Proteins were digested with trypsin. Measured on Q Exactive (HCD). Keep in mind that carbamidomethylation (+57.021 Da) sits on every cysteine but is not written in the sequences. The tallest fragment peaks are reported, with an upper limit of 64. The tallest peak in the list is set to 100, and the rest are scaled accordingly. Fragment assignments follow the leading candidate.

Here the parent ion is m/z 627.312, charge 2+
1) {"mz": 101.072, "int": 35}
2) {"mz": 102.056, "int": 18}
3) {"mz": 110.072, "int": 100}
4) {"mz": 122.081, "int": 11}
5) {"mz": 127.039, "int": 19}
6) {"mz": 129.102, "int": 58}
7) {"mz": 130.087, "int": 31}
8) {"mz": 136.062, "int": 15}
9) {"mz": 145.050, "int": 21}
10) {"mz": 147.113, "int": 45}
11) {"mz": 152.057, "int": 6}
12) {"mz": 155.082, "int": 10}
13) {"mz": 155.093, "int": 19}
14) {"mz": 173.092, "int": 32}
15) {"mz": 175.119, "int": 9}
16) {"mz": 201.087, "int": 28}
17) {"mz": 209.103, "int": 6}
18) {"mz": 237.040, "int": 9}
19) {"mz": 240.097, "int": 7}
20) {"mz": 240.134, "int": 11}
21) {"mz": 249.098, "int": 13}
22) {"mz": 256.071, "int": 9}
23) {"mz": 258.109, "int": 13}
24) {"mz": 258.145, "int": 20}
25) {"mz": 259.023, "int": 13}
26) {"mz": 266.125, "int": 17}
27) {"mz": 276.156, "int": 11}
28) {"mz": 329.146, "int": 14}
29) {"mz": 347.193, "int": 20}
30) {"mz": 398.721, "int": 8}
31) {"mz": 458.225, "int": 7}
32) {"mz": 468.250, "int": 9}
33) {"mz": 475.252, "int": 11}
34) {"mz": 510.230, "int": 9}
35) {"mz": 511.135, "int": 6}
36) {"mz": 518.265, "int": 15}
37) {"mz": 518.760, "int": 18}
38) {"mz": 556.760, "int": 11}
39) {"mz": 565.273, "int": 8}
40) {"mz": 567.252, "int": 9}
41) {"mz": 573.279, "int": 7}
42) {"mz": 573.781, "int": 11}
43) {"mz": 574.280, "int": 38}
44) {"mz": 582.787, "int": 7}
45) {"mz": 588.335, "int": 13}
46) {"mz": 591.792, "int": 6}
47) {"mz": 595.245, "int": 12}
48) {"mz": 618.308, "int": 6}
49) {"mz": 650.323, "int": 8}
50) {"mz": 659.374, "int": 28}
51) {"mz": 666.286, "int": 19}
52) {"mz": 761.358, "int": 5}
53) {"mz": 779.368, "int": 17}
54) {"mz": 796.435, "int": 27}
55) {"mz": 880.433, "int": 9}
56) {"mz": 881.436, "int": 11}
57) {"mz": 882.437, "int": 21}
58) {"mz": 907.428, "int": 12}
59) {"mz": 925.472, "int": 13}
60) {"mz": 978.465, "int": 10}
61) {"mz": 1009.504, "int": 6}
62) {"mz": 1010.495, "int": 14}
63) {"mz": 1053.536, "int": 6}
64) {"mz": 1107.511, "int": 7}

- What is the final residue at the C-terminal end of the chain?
  Lysine (K)

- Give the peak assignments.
  immonium Q 101.072
immonium E 102.056
immonium H 110.072
y1-H2O 129.102
y1-NH3 130.087
y1 147.113
a2 173.092
b2 201.087
int(HA) 209.103
int(EQ-H2O) 240.097
int(EQ) 258.109
y2-H2O 258.145
y2 276.156
b3 329.146
y3 347.193
y7^2 398.721
y4-NH3 458.225
y4 475.252
y9-H2O^2 518.265
y9-NH3^2 518.760
a5 567.252
y10-H2O^2 582.787
y5 588.335
y10^2 591.792
b5 595.245
prec-H2O^2 618.308
y6 659.374
b6 666.286
b7-H2O 761.358
b7 779.368
y7 796.435
b8 907.428
y8 925.472
b9 978.465
y9 1053.536
b10 1107.511

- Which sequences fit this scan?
  AEQEHALQAEK
Confidence: near certain, 99%

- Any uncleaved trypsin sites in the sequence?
  The peptide contains none.

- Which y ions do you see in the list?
  y1, y2, y3, y4, y5, y6, y7, y8, y9 and y10.